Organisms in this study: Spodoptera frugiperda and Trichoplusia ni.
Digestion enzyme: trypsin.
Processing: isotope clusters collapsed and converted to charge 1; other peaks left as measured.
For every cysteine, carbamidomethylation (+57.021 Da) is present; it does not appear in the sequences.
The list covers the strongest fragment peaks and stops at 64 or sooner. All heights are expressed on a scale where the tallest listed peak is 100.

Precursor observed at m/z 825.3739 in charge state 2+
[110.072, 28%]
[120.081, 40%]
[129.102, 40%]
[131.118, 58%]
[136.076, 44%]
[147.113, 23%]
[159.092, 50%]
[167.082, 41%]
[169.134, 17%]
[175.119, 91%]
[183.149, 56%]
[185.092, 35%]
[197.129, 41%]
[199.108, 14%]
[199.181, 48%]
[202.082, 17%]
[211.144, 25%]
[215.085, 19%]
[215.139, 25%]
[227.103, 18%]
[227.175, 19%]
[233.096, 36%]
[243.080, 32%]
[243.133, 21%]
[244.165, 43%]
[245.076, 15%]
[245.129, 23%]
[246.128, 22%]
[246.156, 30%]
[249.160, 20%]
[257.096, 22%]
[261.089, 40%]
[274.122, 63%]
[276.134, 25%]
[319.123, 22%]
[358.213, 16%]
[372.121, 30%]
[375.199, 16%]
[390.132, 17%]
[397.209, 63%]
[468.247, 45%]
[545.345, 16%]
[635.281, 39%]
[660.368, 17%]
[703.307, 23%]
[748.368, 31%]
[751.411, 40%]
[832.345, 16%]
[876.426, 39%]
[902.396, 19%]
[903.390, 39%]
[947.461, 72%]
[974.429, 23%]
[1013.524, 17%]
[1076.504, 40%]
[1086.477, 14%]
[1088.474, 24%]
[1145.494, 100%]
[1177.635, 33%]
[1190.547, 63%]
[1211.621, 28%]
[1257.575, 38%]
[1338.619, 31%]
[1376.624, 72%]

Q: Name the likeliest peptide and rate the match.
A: LCWNEAQIMEEAR (prob. 99%)

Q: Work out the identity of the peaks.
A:
mz,ion
175.119,y1
1376.624,y11
947.461,y8
274.122,b2
1190.547,y10
159.092,imm. W
1076.504,y9
876.426,y7
635.281,y5
748.368,y6
372.121,internal-MEE-H2O
246.156,y2
246.128,a2
390.132,internal-MEE
375.199,y3

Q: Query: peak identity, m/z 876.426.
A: The peak at m/z 876.426 comes from y7, that is, the last 7 residues (QIMEEAR), charge 1+.

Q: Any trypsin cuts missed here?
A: No.

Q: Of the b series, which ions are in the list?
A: b2.

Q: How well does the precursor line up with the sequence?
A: A theoretical m/z of 825.3742 puts the error at -0.3 ppm.